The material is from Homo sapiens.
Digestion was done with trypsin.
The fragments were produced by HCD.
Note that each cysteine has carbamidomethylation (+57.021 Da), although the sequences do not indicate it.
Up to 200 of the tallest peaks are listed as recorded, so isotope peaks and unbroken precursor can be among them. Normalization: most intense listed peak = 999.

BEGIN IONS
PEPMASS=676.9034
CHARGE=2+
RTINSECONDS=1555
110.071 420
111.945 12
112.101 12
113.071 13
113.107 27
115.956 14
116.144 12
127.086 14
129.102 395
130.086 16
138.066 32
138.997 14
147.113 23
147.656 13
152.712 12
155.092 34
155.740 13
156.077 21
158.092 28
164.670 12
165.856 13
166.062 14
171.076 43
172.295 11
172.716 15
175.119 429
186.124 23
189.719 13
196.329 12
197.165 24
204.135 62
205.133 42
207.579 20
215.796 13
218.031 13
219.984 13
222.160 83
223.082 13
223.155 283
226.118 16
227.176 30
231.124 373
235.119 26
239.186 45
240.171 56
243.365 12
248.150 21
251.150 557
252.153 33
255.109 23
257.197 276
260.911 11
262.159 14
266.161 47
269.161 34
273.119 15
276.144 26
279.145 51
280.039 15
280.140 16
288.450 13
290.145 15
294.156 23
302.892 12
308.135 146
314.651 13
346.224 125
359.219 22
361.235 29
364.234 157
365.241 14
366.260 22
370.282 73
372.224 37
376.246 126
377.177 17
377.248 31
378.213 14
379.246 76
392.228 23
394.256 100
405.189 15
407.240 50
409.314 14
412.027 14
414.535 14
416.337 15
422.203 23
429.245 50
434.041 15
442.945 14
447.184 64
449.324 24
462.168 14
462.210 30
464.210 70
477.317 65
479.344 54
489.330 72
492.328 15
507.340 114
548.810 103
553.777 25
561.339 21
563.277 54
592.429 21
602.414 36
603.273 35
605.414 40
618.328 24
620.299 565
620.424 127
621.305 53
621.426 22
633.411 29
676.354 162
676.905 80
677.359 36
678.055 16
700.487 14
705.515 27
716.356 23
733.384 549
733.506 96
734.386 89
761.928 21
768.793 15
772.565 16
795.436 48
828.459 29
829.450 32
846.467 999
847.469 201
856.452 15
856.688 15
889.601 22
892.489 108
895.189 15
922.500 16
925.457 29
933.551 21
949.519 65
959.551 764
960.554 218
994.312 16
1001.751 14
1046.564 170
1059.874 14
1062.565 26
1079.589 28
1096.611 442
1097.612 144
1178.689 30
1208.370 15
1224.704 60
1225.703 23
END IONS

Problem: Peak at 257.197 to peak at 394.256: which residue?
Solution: That is a gap of 137.059, so it matches histidine (H) (residue mass 137.059).

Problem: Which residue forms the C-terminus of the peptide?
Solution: Arginine, written R.

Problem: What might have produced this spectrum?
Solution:
1) KKHLLIGVSSDR | 99%

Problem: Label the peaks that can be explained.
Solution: 175.119 is y1 | 290.145 is y2 | 377.177 is y3 | 464.210 is y4 | 563.277 is y5 | 620.299 is y6 | 733.384 is y7 | 846.467 is y8 | 959.551 is y9 | 1096.611 is y10 | 548.810 is y10^2 | 1224.704 is y11 | 257.197 is b2 | 394.256 is b3 | 507.340 is b4 | 620.424 is b5 | 733.506 is b6 | 889.601 is b8 | 1178.689 is b11 | 158.092 is y1-NH3 | 273.119 is y2-NH3 | 447.184 is y4-NH3 | 603.273 is y6-NH3 | 716.356 is y7-NH3 | 828.459 is y8-H2O | 1079.589 is y10-NH3 | 239.186 is b2-H2O | 240.171 is b2-NH3 | 376.246 is b3-H2O | 489.330 is b4-H2O | 602.414 is b5-H2O | 366.260 is a3 | 479.344 is a4 | 592.429 is a5 | 705.515 is a6 | 676.905 is prec^2 | 223.155 is HL-CO internal | 227.176 is LL internal | 251.150 is HL internal | 266.161 is KH internal | 364.234 is HLL internal | 379.246 is KHL internal | 477.317 is HLLI internal | 492.328 is KHLL internal | 110.071 is H immonium | 252.153 is HL internal iso1 | 365.241 is HLL internal iso1 | 377.248 is b3-H2O iso1 | 621.305 is y6 iso1 | 621.426 is b5 iso1 | 734.386 is y7 iso1 | 847.469 is y8 iso1 | 960.554 is y9 iso1 | 1097.612 is y10 iso1 | 1225.703 is y11 iso1

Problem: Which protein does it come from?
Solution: ATP synthase F(1) complex subunit gamma, mitochondrial (ATP5F1C, P36542), residues 89 to 100.